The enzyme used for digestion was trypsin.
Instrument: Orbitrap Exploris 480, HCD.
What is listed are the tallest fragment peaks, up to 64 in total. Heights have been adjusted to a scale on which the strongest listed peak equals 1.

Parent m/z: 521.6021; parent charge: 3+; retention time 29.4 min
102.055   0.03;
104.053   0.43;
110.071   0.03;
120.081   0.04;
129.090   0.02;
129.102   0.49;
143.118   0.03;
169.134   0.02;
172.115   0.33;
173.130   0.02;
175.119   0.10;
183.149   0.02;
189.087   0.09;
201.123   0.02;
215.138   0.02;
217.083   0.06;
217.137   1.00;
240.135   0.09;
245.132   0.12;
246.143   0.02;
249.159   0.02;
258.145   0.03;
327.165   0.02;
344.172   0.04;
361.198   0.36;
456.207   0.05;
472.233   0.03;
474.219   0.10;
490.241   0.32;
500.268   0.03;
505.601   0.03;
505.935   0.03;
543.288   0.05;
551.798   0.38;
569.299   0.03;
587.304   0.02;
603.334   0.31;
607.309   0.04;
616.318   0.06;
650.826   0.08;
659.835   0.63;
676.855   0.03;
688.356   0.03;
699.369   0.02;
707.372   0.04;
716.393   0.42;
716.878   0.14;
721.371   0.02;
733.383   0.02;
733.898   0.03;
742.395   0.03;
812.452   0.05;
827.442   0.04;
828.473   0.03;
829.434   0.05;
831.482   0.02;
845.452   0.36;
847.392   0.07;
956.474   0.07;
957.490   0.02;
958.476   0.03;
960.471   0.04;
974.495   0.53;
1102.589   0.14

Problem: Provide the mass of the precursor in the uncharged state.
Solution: The neutral mass is 1561.784 Da, from (m/z − 1.00728) × 3.

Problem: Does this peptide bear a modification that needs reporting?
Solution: No reportable modification.

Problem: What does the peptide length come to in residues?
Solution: 12 residues in total.

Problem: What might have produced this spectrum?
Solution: MISEKEELLEWR
Estimated confidence: 99%
Not ruled out: n/a

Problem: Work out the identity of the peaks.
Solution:
175.119	y1
361.198	y2
490.241	y3
845.452	y6
974.495	y7
1102.589	y8
551.798	y8++
616.318	y9++
659.835	y10++
245.132	b2
847.392	b7
960.471	b8
344.172	y2-NH3
472.233	y3-H2O
827.442	y6-H2O
543.288	y8-NH3++
607.309	y9-H2O++
650.826	y10-H2O++
707.372	y11-H2O++
217.137	a2
173.130	internal IS-CO
189.087	internal SE-CO
201.123	internal IS
217.083	internal SE
240.135	internal EK-H2O
258.145	internal EK
474.219	internal SEKE
500.268	internal KEEL
102.055	imm. E
104.053	imm. M